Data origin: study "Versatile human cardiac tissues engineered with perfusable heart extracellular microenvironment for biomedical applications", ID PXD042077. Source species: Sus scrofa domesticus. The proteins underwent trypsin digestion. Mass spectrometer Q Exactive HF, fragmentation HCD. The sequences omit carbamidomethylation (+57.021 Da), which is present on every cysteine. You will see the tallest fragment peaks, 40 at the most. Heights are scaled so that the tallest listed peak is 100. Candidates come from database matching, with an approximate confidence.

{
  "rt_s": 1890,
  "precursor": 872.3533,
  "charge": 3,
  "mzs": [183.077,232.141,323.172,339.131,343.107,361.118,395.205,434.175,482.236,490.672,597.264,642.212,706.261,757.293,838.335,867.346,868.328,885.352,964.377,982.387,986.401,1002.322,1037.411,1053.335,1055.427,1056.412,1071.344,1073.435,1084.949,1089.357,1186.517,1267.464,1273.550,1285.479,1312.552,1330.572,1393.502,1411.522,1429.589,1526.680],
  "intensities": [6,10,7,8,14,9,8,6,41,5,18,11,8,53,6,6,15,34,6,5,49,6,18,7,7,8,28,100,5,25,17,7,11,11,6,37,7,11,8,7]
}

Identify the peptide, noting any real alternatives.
{"EACSPCHCSPVGSLSTQCDSYGR": 0.99}

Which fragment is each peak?
b2-H2O at 183.077 | y2 at 232.141 | b3-H2O at 343.107 | b3 at 361.118 | y3 at 395.205 | y7-H2O++ at 434.175 | y4 at 482.236 | y5 at 597.264 | internal PCHCS at 642.212 | b13-H2O++ at 706.261 | y6 at 757.293 | y7-H2O at 867.346 | y7-NH3 at 868.328 | y7 at 885.352 | y8 at 986.401 | b8 at 1002.322 | y9-H2O at 1055.427 | y9-NH3 at 1056.412 | b9-H2O at 1071.344 | y9 at 1073.435 | b9 at 1089.357 | y10 at 1186.517 | b11-H2O at 1267.464 | y11 at 1273.550 | b11 at 1285.479 | y12-H2O at 1312.552 | y12 at 1330.572 | b13-H2O at 1411.522 | y14 at 1526.680

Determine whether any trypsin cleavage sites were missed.
No.